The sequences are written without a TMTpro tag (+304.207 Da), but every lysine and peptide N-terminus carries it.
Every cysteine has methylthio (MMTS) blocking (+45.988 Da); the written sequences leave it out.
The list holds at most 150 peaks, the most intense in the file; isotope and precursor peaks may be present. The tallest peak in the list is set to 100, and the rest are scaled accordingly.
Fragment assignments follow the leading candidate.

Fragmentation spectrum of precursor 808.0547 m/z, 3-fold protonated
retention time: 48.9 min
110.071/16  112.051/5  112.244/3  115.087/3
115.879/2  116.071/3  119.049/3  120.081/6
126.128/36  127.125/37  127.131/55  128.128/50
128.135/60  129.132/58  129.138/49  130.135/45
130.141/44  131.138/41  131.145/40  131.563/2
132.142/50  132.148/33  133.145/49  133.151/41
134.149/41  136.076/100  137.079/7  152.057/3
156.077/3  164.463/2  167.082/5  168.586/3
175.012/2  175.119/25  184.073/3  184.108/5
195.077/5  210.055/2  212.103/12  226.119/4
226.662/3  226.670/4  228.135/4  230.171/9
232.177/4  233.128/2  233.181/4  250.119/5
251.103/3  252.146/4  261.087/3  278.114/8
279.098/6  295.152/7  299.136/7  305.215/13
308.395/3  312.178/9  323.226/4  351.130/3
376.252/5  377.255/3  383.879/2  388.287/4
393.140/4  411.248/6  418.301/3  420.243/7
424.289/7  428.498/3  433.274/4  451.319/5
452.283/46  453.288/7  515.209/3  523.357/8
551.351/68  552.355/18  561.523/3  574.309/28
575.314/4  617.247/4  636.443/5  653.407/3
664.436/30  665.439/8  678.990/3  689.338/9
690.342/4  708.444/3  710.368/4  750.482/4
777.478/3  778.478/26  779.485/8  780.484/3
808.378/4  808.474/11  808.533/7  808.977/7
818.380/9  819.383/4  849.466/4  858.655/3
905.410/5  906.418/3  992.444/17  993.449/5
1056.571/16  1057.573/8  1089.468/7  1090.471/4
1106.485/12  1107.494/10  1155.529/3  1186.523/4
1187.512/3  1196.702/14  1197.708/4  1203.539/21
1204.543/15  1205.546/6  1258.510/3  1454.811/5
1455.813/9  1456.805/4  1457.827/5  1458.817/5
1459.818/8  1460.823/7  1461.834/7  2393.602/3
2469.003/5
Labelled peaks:
| m/z | ion |
|---|---|
| 175.119 | y1 +R |
| 312.178 | y2 +H |
| 411.248 | y3 +V |
| 574.309 | y4 +Y |
| 689.338 | y5 +D |
| 818.380 | y6 +E |
| 905.410 | y7 +S |
| 992.444 | y8 +S |
| 1106.485 | y9 +N |
| 1203.539 | y10 +P |
| 452.283 | b1 +F |
| 551.351 | b2 +V |
| 664.436 | b3 +I |
| 778.478 | b4 +N |
| 1056.571 | b6 +YD |
| 295.152 | y2-17 |
| 1089.468 | y9-17 |
| 1186.523 | y10-17 |
| 424.289 | a1 |
| 523.357 | a2 |
| 636.443 | a3 |
| 750.482 | a4 |
| 184.108 | internal PN-28 |
| 212.103 | internal PN |
| 228.135 | internal IN |
| 250.119 | internal NY-28 |
| 251.103 | internal YD-28 |
| 278.114 | internal NY |
| 279.098 | internal YD |
| 299.136 | internal PNS |
| 393.140 | internal NYD |
| 515.209 | internal PNSSE |
| 110.071 | immonium H |
| 120.081 | immonium F |
| 136.076 | immonium Y |
| 305.215 | whole tag |
| 126.128 | reporter |
| 127.125 | reporter |
| 127.131 | reporter |
| 128.128 | reporter |
| 128.135 | reporter |
| 129.132 | reporter |
| 129.138 | reporter |
| 130.135 | reporter |
| 130.141 | reporter |
| 131.138 | reporter |
| 131.145 | reporter |
| 132.142 | reporter |
| 132.148 | reporter |
| 133.145 | reporter |
| 133.151 | reporter |
| 134.149 | reporter |
| 137.079 | immonium Y+i |
| 453.288 | b1+i |
| 552.355 | b2+i |
| 575.314 | y4+i |
| 665.439 | b3+i |
| 690.342 | y5+i |
| 779.485 | b4+i |
| 780.484 | b4+2i |
| 819.383 | y6+i |
| 906.418 | y7+i |
| 993.449 | y8+i |
| 1057.573 | b6+i |
| 1090.471 | y9-17+i |
| 1107.494 | y9+i |
| 1204.543 | y10+i |
| 1205.546 | y10+2i |
Leading candidate: FVINYDYPNSSEDYVHR
P(correct): 99%
Molecular formula: C104[13C]7H157N25[15N]2O34 | Calculated monoisotopic mass: 2421.1562 Da | Precursor mass error: -5.7 ppm | Share of listed intensity explained: 84% | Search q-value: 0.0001 | Protein: Probable ATP-dependent RNA helicase DDX17 (DDX17, Q92841) | Position in protein: 489-505

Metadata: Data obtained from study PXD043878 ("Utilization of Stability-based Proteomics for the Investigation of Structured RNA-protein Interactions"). Sample species: Homo sapiens. Sample details: strain: LNCaP; material: nuclear lysate. The sample was digested using trypsin. The instrument was Orbitrap Exploris 480, and the fragmentation method was HCD.